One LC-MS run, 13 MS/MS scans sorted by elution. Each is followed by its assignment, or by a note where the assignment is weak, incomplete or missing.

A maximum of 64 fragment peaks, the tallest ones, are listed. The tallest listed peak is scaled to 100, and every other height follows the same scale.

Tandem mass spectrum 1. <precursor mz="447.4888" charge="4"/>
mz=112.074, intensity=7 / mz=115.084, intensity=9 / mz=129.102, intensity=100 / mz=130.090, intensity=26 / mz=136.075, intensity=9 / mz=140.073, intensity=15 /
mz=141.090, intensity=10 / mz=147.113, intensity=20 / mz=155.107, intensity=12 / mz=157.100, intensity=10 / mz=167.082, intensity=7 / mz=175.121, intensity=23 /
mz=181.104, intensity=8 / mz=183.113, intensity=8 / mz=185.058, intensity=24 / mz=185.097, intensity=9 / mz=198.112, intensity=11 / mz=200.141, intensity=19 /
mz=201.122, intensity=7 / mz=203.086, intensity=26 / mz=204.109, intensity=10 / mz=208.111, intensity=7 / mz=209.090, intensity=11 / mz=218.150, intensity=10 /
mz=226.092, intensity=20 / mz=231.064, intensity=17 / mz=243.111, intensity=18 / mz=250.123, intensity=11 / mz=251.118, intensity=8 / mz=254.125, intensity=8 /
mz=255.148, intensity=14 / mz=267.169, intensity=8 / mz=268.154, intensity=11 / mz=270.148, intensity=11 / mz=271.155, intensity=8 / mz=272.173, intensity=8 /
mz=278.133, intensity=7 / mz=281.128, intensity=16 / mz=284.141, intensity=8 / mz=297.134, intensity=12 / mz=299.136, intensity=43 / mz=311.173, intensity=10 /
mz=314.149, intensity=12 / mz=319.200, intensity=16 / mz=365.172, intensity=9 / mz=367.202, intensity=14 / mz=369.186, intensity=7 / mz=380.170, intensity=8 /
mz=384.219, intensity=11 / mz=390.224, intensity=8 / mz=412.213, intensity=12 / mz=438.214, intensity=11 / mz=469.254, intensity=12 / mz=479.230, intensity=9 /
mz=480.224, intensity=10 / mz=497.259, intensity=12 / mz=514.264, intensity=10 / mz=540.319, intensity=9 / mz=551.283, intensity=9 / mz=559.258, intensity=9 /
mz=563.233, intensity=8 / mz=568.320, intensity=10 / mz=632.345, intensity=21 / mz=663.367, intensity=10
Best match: SKPSNLVDDAKNQATAK (fairly high)
Matched intensity: 25%
Protein match: DUF3618 domain-containing protein (Cgl2488, Q8NMS7)
Labelled peaks: {"129.102": "y1-H2O", "632.345": "y6", "147.113": "y1", "200.141": "y2-H2O", "319.200": "y3", "412.213": "b8-H2O++", "218.150": "y2", "514.264": "b5", "201.122": "y2-NH3"}

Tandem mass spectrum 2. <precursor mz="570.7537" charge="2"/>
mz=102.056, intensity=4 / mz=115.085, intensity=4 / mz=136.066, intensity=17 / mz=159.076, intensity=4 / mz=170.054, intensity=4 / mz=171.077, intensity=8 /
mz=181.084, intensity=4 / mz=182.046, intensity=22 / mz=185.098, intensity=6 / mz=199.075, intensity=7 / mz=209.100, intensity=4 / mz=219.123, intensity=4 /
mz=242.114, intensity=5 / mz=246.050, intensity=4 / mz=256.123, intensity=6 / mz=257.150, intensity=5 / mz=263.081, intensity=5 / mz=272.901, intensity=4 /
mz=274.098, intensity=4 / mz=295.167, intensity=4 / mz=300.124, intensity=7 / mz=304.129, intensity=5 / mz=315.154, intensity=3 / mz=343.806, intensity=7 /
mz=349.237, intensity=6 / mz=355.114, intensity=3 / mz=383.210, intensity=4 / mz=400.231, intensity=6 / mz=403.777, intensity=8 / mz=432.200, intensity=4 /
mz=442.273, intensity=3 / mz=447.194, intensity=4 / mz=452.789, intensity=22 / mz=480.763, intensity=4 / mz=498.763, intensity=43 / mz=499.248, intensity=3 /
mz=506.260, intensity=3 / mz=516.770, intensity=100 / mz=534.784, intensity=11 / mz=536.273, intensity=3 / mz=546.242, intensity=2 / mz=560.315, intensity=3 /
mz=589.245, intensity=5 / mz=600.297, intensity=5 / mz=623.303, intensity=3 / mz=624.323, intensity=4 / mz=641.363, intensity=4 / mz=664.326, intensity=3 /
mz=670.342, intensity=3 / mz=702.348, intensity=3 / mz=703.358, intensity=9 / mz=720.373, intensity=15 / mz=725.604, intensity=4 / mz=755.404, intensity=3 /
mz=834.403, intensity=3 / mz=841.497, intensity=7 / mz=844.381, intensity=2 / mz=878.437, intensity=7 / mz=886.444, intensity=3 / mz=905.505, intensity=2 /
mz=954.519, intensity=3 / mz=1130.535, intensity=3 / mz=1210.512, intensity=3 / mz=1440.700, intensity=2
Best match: DM[+15.9949]GTPSDFVR (fairly high)
Matched intensity: 7%
Protein match: Nucleoside-diphosphate-sugar pyrophosphorylases involved in lipopolysaccharide biosynthesis/translation initiation factor eIF2B subunits (Cgl0742, Q8NSD4)
Labelled peaks: {"720.373": "y6", "878.437": "y8", "536.273": "y4", "623.303": "y5", "702.348": "y6-H2O"}

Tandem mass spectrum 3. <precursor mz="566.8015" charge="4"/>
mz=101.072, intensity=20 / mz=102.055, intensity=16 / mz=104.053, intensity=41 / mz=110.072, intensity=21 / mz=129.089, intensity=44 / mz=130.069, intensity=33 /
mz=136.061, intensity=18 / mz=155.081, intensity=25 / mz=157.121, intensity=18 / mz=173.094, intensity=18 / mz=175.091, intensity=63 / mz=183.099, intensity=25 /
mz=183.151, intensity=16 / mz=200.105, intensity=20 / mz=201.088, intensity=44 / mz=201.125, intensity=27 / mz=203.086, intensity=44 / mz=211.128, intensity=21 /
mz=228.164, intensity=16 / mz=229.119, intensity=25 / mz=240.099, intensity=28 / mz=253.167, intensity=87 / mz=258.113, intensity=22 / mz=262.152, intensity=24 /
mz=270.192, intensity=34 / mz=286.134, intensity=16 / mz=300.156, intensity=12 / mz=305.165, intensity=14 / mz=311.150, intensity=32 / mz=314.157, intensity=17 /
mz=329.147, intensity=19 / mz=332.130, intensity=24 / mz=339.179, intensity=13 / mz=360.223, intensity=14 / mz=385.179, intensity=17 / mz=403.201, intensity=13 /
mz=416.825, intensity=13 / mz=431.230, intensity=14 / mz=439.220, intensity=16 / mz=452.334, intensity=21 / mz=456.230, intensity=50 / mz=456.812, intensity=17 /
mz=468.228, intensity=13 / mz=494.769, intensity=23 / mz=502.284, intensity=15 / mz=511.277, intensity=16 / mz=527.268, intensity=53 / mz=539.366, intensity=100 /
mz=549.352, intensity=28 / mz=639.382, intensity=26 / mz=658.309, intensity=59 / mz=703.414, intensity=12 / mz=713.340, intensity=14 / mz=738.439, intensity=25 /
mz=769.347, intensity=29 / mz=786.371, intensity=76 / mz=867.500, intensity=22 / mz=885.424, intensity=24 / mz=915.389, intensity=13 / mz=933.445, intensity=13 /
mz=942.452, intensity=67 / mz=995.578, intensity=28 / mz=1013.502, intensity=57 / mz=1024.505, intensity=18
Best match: LAEAQAPMGEATVEKVHAAGRK (low)
Labelled peaks: {"104.053": "M immonium", "995.578": "y9", "738.439": "y7", "110.072": "H immonium", "101.072": "Q immonium", "102.055": "E immonium"}
Looks chimeric with: MAEVEQAGVQMAGHSR (3+, m/z 567.60): b2 203.086, y2 262.152, b3 332.130, y4 456.230, y5 527.268, y6 658.309, y7 786.371, y9 942.452

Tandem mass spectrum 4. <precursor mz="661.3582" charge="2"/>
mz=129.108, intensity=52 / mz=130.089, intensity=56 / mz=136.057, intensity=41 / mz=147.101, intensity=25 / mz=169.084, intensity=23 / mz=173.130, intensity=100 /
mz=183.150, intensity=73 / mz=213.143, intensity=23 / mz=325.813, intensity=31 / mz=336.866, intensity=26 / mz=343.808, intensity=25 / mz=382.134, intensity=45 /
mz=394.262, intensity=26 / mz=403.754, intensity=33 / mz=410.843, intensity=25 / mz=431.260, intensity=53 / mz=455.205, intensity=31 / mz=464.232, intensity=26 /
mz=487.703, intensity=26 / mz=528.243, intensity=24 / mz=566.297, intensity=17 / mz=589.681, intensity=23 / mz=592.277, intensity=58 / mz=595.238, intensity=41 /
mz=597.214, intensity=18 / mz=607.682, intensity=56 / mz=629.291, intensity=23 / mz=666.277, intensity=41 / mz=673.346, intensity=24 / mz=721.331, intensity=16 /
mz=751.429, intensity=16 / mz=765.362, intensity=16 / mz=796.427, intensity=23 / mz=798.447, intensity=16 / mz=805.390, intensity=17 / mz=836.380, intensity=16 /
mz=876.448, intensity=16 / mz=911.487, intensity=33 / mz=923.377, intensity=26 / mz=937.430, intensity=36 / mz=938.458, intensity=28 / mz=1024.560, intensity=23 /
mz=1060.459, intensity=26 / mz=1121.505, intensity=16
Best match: SLPIDEHVNAVK (fairly high)
Matched intensity: 14%
Protein match: UTP--glucose-1-phosphate uridylyltransferase (cgR_0995, A0AB72V9K2)
Labelled peaks: {"173.130": "a2", "431.260": "y4", "796.427": "y7", "1024.560": "y9"}

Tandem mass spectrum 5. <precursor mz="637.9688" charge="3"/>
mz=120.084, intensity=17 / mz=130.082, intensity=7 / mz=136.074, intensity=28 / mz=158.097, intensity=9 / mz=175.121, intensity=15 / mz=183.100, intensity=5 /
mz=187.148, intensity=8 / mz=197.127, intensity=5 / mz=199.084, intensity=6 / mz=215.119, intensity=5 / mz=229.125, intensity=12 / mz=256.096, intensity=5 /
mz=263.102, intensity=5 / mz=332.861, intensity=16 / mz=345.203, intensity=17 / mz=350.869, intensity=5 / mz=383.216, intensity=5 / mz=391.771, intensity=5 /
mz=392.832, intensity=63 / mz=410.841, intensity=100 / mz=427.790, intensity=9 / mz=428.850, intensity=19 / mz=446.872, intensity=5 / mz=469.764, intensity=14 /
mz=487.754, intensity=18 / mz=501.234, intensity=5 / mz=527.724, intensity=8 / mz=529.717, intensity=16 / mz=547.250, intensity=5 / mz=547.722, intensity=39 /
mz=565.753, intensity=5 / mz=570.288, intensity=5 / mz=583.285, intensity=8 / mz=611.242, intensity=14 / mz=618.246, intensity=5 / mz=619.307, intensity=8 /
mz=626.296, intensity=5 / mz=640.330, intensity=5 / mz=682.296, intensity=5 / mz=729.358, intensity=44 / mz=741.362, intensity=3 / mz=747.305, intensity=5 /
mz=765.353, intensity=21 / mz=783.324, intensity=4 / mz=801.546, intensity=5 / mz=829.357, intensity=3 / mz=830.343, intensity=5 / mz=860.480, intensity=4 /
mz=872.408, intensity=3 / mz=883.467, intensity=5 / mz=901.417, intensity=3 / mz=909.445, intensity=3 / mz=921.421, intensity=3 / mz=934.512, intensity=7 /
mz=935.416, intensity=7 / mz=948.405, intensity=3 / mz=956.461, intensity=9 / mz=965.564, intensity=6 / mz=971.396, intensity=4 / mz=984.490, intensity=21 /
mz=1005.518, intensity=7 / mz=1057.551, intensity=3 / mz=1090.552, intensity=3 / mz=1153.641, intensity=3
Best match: TRNEIDPTGVFASDM[+15.9949]SR (fairly high)
Matched intensity: 21%
Protein match: FAD/FMN-containing dehydrogenases (Cgl0190, Q8NTW2)
Labelled peaks: {"729.358": "b6", "765.353": "y7-CH4SO", "984.490": "b9", "120.084": "F immonium", "175.121": "y1", "611.242": "y5", "547.250": "y5-CH4SO", "501.234": "b4", "682.296": "y6", "829.357": "y7", "909.445": "b8-H2O"}

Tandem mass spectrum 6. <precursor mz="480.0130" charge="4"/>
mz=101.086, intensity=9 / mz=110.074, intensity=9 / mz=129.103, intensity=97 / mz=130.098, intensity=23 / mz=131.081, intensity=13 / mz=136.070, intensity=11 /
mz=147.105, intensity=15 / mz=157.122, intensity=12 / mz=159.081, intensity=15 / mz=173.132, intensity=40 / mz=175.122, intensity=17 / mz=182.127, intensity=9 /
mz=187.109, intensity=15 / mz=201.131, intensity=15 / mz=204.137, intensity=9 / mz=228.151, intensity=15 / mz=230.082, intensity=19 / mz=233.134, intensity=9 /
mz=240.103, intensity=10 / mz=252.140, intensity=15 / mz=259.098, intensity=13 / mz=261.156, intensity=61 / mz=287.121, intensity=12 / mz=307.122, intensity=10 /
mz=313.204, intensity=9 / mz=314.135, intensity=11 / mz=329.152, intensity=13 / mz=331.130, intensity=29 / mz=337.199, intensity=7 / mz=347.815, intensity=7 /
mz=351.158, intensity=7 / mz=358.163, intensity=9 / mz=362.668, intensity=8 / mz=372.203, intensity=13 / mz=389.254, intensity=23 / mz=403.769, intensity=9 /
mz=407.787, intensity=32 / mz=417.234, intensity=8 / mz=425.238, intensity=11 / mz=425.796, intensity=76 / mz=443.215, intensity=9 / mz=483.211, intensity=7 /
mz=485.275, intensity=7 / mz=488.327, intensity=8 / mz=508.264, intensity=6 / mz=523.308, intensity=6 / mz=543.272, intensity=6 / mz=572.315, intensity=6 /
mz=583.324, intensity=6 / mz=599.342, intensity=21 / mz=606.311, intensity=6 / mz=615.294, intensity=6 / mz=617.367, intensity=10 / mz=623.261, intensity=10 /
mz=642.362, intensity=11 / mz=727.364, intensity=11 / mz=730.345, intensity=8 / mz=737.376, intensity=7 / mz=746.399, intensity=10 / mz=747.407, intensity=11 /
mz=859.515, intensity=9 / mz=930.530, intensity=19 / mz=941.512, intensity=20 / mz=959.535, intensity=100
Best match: TGTVTNDVAKAIEEVKGGK (fairly high)
Matched intensity: 27%
Protein match: Large ribosomal subunit protein uL1 (rplA, Q9LAK5)
Labelled peaks: {"129.103": "y1-H2O", "261.156": "y3", "389.254": "y4", "599.342": "y6-H2O", "930.530": "y9", "187.109": "y2-NH3", "131.081": "y3++", "617.367": "y6", "746.399": "y7", "204.137": "y2", "488.327": "y5"}

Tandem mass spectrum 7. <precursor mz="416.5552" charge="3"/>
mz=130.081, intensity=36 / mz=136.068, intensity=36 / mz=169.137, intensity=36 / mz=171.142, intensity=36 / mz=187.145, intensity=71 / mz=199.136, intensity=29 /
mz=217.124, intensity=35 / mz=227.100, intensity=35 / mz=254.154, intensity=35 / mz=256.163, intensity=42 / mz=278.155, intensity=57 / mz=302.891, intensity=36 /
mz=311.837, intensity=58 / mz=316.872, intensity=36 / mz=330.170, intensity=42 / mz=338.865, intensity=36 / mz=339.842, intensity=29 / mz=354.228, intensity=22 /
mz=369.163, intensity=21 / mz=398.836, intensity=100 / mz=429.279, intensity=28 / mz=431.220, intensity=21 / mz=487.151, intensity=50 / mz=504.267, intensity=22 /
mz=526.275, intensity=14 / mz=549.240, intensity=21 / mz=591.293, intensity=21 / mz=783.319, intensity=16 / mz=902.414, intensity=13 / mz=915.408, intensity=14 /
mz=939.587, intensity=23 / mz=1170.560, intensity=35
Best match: TLDTLLSPEMK (fairly high)
Matched intensity: 17%
Protein match: Carbamoyl phosphate synthase large chain (carB, P58939)
Labelled peaks: {"187.145": "a2", "278.155": "y2", "330.170": "b3", "431.220": "b4"}

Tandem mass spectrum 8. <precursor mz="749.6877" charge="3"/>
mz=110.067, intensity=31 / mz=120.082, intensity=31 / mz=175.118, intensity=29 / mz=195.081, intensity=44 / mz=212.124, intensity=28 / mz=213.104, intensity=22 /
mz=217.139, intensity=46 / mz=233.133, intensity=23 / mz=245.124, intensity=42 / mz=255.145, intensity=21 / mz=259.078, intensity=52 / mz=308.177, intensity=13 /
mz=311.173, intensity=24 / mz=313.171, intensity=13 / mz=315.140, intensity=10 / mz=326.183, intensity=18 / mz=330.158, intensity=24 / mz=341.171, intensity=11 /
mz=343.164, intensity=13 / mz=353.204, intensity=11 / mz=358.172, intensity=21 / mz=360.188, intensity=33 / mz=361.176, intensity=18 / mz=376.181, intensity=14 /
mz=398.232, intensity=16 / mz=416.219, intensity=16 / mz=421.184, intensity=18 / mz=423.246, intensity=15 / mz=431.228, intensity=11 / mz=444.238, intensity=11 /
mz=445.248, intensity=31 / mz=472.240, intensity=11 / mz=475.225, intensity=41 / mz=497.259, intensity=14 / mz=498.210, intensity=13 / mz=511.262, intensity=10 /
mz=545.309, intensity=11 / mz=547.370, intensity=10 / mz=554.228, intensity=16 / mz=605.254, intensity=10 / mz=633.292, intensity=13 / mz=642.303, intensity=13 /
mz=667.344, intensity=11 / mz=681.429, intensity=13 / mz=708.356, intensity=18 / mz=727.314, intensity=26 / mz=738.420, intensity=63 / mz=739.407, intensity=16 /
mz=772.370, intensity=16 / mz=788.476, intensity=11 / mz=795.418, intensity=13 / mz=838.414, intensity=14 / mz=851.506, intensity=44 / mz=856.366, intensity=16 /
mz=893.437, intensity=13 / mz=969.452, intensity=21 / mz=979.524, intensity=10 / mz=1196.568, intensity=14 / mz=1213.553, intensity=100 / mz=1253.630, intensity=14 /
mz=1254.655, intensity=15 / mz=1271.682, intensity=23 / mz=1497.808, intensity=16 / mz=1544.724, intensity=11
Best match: QM[+15.9949]VSVGTAMIPFLEHDDANR (fairly high)
Matched intensity: 27%
Protein match: DNA-directed RNA polymerase subunit beta (rpoB, Q8NT26)
Labelled peaks: {"1213.553": "y10", "259.078": "b2-NH3", "475.225": "y4", "120.082": "F immonium", "175.118": "y1", "727.314": "y6", "311.173": "b3-CH4SO", "969.452": "y8", "856.366": "y7", "772.370": "b8-H2O", "893.437": "y16++"}

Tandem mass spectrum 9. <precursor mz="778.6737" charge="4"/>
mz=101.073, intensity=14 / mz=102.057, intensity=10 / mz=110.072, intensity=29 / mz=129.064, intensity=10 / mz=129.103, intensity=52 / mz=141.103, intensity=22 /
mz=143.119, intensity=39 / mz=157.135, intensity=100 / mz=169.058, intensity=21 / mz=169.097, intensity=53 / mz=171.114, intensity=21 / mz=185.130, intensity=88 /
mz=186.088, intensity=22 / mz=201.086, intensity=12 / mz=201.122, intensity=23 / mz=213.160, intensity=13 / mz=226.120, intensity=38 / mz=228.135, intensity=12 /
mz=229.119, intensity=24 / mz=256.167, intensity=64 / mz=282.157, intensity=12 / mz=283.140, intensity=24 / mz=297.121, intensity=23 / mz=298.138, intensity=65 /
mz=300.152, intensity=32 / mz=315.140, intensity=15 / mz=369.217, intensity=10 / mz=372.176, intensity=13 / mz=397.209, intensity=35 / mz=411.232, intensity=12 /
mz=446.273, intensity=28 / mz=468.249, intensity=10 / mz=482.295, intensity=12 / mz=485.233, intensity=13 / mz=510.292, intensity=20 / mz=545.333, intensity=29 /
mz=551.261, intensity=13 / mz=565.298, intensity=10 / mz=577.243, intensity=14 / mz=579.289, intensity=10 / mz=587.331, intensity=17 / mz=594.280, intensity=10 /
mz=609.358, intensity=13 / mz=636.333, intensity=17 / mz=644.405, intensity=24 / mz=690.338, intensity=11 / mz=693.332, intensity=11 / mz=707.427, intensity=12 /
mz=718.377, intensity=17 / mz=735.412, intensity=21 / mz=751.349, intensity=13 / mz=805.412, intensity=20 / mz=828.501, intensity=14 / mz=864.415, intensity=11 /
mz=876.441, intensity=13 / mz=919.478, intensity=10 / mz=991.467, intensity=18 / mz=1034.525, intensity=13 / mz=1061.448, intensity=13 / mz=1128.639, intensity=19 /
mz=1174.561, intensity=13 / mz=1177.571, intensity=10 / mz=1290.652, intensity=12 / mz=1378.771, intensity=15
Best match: AIAVEGQPAEVLVQQAEHLNADAIVVGNKK (low)
Labelled peaks: {"157.135": "a2", "185.130": "b2", "298.138": "int. PAE", "256.167": "b3", "129.103": "y1-H2O", "397.209": "int. PAEV", "545.333": "y5", "110.072": "H immonium", "446.273": "y4", "644.405": "y6", "283.140": "int. GQP", "510.292": "int. PAEVL", "1128.639": "y11", "1378.771": "y13", "101.073": "Q immonium", "609.358": "int. PAEVLV", "102.057": "E immonium"}
Looks chimeric with: GITNLHVPSDVIVDASMPAMIR (3+, m/z 779.41): b2 171.114, y5 587.331, y6 718.377, b7 735.412, y7 805.412, y8 876.441, y9 991.467, b10 1034.525

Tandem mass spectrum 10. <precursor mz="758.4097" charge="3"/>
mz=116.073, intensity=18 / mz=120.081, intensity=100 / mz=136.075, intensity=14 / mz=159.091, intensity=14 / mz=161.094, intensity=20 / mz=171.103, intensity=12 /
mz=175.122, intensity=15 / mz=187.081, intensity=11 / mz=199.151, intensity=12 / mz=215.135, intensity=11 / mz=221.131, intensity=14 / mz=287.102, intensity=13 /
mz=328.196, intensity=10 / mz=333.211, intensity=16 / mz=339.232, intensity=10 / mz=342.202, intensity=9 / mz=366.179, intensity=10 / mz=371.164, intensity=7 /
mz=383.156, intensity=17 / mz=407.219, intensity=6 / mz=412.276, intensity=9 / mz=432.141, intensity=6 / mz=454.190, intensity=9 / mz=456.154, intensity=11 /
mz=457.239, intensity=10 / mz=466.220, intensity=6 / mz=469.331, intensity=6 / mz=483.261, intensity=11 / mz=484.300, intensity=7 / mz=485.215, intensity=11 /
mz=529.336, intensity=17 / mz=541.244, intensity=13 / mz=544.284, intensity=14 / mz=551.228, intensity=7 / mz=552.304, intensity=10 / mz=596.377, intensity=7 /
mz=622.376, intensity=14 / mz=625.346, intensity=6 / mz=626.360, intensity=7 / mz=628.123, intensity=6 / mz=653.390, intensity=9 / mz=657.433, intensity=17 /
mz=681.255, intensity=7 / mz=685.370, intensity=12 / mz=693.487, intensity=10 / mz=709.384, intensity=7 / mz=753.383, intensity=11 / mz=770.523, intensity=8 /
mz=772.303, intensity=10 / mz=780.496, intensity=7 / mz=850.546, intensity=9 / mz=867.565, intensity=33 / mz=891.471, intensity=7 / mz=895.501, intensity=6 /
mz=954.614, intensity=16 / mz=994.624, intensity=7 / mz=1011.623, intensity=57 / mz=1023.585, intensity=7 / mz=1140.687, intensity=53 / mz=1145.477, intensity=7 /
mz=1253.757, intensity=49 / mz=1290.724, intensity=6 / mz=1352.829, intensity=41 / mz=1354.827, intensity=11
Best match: STFGEDNGIVLEGSPLKGLLAR (fairly high)
Matched intensity: 48%
Protein match: Thiol peroxidase (tpx, Q8NRG3)
Labelled peaks: {"120.081": "F immonium", "1011.623": "y10", "1140.687": "y11", "1253.757": "y12", "1352.829": "y13", "867.565": "y8", "161.094": "a2", "529.336": "y5", "657.433": "y6", "954.614": "y9", "175.122": "y1", "342.202": "int. VLE", "850.546": "y8-NH3", "770.523": "y7", "994.624": "y10-NH3"}

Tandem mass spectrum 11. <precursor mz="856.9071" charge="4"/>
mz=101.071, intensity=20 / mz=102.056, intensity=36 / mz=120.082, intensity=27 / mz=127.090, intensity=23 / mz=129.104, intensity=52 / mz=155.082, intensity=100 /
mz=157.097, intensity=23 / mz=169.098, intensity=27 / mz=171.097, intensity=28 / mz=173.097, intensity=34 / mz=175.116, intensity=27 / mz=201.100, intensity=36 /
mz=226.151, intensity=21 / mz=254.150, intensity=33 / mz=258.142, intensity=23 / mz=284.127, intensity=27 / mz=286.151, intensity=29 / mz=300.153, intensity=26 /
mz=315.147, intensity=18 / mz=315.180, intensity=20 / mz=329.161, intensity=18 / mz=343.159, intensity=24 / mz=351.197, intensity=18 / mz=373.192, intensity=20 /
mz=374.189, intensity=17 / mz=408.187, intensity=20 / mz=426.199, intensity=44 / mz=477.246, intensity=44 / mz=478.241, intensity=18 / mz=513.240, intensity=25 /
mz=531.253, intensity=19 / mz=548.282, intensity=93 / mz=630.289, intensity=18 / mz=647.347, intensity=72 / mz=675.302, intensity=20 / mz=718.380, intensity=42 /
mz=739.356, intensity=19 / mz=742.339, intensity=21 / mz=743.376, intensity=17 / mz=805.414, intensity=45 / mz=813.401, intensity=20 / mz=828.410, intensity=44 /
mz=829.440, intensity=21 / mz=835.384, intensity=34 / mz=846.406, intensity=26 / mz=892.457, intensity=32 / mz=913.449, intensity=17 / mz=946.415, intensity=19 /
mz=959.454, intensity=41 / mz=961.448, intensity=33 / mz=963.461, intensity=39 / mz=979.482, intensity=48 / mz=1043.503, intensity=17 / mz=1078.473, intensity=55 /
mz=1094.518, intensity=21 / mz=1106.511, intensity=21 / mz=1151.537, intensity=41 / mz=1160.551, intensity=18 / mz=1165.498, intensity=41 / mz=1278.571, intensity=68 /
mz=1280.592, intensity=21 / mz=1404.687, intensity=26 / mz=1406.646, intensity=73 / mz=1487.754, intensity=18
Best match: ISQDIRDMFGDQIAELGMPGVGDSSSAVASSGAR (fairly high)
Matched intensity: 54%
Protein match: Phosphomethylpyrimidine synthase (thiC, Q8NQW7)
Labelled peaks: {"155.082": "int. PG", "548.282": "y6", "1406.646": "b12", "647.347": "y7", "1278.571": "b11", "979.482": "y11", "805.414": "y9", "477.246": "y5", "426.199": "b4-H2O", "828.410": "b7", "718.380": "y8", "959.454": "b8", "1151.537": "y13", "102.056": "E immonium", "254.150": "int. PGV", "892.457": "y10", "286.151": "y3-NH3", "120.082": "F immonium", "175.116": "y1", "1404.687": "y16", "300.153": "int. ELG", "157.097": "int. GV", "1094.518": "y12", "1106.511": "b9", "101.071": "Q immonium", "531.253": "y6-NH3"}

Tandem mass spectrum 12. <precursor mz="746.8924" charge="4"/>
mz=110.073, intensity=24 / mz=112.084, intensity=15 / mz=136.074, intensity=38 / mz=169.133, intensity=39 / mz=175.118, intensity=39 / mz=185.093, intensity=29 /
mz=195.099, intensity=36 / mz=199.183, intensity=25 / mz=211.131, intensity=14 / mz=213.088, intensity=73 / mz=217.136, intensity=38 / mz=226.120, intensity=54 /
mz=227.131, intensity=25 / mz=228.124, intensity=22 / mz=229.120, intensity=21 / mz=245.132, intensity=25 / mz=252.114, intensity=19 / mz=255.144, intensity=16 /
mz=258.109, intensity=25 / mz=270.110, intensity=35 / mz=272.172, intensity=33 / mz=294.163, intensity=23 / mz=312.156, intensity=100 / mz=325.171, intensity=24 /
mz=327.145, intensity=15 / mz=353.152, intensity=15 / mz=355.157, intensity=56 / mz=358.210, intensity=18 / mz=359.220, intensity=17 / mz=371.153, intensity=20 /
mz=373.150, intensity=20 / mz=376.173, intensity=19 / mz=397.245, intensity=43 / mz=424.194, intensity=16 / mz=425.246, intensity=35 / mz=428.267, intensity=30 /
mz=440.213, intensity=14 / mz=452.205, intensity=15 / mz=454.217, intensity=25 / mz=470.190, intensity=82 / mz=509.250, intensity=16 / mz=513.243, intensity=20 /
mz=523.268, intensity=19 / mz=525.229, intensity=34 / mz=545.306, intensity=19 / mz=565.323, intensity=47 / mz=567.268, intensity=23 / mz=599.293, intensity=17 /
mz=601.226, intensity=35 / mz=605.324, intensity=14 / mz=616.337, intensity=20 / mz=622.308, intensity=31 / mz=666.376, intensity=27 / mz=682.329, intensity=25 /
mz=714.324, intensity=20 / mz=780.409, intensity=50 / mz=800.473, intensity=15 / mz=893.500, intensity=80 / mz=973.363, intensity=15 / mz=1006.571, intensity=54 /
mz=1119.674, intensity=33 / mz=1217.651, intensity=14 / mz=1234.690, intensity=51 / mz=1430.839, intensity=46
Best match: ILPQEDMPFLPDGTPVDIILNTHGVPR (fairly high)
Matched intensity: 42%
Protein match: DNA-directed RNA polymerase subunit beta (rpoB, Q8NT26)
Labelled peaks: {"312.156": "int. PVD", "470.190": "int. PQED", "893.500": "y8", "1006.571": "y9", "1234.690": "y11", "780.409": "y7", "565.323": "y5", "1430.839": "y13", "175.118": "y1", "270.110": "int. PDG", "272.172": "y2", "1119.674": "y10", "428.267": "y4", "666.376": "y6", "199.183": "a2", "325.171": "y6-NH3++", "110.073": "H immonium", "376.173": "int. MPF", "255.144": "y2-NH3", "1217.651": "y11-NH3"}

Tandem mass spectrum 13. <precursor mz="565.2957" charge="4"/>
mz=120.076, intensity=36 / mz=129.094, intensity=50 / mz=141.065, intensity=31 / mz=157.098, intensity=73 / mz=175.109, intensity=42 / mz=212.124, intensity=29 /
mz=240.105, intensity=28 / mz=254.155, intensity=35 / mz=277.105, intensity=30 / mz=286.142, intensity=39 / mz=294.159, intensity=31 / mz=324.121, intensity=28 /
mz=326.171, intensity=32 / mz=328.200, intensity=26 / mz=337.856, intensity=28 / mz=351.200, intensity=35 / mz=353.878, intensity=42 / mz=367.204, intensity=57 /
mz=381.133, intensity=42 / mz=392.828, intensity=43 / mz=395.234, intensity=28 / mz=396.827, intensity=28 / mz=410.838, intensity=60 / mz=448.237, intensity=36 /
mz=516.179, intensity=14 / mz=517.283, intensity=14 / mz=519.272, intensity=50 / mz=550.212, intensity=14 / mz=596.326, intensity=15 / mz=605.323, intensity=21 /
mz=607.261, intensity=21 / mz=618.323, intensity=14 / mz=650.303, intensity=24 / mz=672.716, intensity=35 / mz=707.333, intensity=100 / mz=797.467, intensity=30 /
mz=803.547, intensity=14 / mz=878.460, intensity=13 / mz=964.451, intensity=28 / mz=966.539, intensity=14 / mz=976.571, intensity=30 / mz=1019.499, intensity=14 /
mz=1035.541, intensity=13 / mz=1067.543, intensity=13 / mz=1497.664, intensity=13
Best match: GVEITTGPLGQGLASAVGMAMAAR (fairly high)
Matched intensity: 26%
Protein match: Transketolase (Cgl1574, Q8NQ65)
Labelled peaks: {"707.333": "y7", "157.098": "b2", "519.272": "y5", "286.142": "b3", "448.237": "y4", "964.451": "y10", "650.303": "y6", "1035.541": "b11-H2O"}

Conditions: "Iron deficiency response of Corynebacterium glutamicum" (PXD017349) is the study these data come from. The sample is from Corynebacterium glutamicum ATCC 13032. Experimental condition: strain: ATCC 13032; genotype: wild type; material: cells; medium: glucose minimal medium; time: late exponential phase; treatment: regular iron; dose: 36 µM iron. Digestion of the proteins employed trypsin. Measurements were performed with TripleTOF 6600 as the instrument.